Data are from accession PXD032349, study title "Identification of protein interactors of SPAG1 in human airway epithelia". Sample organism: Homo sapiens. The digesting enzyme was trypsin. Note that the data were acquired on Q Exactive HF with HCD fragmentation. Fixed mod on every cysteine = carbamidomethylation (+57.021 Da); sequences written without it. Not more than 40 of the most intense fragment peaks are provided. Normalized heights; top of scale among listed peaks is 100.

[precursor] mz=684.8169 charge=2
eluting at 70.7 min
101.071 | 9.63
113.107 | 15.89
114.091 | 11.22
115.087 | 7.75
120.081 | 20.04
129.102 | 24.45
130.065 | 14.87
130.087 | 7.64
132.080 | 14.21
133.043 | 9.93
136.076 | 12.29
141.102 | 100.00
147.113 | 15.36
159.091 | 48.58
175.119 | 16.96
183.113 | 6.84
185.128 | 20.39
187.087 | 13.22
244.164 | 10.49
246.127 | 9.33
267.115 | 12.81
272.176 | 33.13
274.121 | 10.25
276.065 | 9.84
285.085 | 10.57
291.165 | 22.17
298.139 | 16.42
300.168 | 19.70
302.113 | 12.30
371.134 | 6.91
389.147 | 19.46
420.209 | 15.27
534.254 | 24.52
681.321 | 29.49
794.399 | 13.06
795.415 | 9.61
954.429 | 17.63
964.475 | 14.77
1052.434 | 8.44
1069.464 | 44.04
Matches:
- IWDCLFNEGSK | near certain, 99%
Elemental formula: C61H89N15O19S; Monoisotopic mass: 1367.6180 Da; Precursor mass error: +0.9 ppm; Matched intensity: 56%; Bond coverage: 8 of 10; Protein: Growth hormone-regulated TBC protein 1 (GRTP1, Q5TC63); Protein positions: 250-260; Species: Homo sapiens; Residues the ladder does not order: I1-W2, G9-S10
Fragment assignments: F immonium at 120.081; y1-18 at 129.102; y1-17 at 130.087; C(cam) immonium at 133.043; y1 at 147.113; W immonium at 159.091; int. CL-28 at 246.127; a2 at 272.176; int. CL at 274.121; int. DC at 276.065; y3 at 291.165; b2 at 300.168; int. WD at 302.113; int. DCL at 389.147; y4 at 420.209; y5 at 534.254; y6 at 681.321; y7 at 794.399; y8 at 954.429; y9-17 at 1052.434; y9 at 1069.464